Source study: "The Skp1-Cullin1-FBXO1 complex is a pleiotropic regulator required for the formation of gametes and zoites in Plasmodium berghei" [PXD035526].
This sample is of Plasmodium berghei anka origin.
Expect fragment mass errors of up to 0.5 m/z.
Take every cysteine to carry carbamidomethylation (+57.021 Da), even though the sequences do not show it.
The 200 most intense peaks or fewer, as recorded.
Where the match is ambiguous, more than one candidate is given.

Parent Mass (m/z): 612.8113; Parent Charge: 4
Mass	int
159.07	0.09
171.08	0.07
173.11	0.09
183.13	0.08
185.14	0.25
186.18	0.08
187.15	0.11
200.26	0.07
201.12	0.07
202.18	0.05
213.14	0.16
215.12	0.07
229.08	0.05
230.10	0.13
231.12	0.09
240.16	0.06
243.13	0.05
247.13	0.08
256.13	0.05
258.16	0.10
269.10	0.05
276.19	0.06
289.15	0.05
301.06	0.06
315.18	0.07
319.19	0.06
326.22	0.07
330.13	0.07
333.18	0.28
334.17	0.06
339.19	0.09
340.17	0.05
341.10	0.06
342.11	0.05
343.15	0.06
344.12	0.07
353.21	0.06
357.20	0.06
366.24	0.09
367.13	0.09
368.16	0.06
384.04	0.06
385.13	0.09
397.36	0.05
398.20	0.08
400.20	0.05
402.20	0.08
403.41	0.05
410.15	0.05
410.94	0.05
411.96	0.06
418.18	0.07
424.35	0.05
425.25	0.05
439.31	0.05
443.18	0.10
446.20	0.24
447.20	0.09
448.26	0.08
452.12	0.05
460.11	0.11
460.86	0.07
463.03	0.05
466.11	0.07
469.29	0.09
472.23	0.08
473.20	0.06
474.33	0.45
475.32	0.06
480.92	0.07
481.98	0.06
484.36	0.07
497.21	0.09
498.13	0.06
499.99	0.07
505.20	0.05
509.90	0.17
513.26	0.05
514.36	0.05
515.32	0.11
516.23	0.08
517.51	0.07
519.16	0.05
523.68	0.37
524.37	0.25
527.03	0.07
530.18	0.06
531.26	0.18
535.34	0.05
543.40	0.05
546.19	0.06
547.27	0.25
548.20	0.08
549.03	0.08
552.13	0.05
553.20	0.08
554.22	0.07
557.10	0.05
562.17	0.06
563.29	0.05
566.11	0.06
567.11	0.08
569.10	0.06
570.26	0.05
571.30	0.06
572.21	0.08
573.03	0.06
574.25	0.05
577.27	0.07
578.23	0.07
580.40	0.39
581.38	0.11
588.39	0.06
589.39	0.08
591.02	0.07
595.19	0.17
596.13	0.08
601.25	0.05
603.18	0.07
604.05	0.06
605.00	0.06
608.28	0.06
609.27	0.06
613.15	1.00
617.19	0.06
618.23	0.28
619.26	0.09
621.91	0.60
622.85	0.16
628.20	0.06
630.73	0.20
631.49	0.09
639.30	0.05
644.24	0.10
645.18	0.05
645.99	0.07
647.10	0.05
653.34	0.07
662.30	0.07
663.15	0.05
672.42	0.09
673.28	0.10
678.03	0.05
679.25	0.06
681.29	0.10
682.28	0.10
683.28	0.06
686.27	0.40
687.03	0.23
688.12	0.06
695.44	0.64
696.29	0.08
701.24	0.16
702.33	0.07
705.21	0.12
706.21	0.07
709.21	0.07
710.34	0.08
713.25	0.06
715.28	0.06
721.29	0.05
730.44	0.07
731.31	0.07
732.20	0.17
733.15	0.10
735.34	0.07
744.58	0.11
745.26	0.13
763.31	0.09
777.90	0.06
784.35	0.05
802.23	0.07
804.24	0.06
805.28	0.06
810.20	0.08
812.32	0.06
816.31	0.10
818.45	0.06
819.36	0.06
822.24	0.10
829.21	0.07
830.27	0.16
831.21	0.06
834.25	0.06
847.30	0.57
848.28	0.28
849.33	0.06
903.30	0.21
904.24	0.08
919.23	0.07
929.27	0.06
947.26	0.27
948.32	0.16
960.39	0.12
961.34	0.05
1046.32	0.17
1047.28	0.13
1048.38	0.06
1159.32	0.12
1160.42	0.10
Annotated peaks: a2 at 185.14 | b2 at 213.14 | y2 at 276.19 | y3 at 333.18 | b4 at 443.18 | y4 at 446.20 | y4 iso1 at 447.20 | b8++ at 474.33 | b9++ at 523.68 | y5 at 547.27 | y5 iso1 at 548.20 | b5 or b10++ at 580.40 | y6 at 618.23 | y6 iso1 at 619.26 | b11-H2O++ at 621.91 | b11++ at 630.73 | b12-H2O++ at 686.27 | b12++ or b6 at 695.44 | y8 at 847.30 | y8 iso1 at 848.28 | b8 at 947.26 | b8 iso1 at 948.32 | y9 at 960.39 | y9 iso1 at 961.34
Best hit: VLETHDDHVITEVLNN[+0.9840]ATIGEK
Reliability: likely
Other contenders: VLETHDDHVITEVLN[+0.9840]NATIGEK - long shot
The peaks do not settle the modification site.